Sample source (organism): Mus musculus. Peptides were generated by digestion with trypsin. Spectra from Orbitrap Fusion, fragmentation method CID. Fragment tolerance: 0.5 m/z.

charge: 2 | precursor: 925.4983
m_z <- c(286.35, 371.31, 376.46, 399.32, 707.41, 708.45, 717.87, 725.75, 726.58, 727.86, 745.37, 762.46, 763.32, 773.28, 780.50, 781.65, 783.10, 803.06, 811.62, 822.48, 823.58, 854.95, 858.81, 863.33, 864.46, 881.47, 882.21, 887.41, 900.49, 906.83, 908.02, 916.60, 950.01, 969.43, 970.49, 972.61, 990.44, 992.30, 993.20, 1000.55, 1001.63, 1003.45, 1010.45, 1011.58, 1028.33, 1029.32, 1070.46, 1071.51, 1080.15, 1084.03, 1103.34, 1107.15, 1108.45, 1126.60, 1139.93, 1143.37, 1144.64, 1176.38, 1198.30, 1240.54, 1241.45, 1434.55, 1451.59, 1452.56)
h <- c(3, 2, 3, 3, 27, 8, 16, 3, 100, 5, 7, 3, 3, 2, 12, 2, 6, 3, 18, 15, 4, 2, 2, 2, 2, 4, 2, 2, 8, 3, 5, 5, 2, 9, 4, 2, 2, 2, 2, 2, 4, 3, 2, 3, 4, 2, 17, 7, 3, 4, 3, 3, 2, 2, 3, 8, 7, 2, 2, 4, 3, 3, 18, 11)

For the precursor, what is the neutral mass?
It is 1848.982 Da, since (m/z − 1.00728) × 2 gives that value.

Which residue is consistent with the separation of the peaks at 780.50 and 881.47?
For a gap of 100.97, the match is threonine (T), with residue mass 101.05.

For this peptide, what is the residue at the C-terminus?
Lysine, symbol K.

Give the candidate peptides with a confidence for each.
DIGLPNGLTFDPFSK(+229.16)
Probability correct: 0.99

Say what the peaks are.
  399.32 b4
  707.41 y4
  708.45 y4 M+1
  717.87 y11-H2O^2+ or y11-NH3^2+
  726.58 y11^2+
  762.46 b8-H2O
  763.32 b8-NH3
  780.50 b8
  781.65 b8 M+1
  811.62 y13^2+
  822.48 y5
  823.58 y5 M+1
  863.33 b9-H2O
  881.47 b9
  969.43 y6
  970.49 y6 M+1
  1010.45 b10-H2O
  1028.33 b10
  1029.32 b10 M+1
  1070.46 y7
  1071.51 y7 M+1
  1126.60 b11-NH3
  1143.37 b11
  1451.59 y11
  1452.56 y11 M+1

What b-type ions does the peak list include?
b4, b8, b9, b10 and b11.

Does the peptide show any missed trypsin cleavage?
Zero missed sites.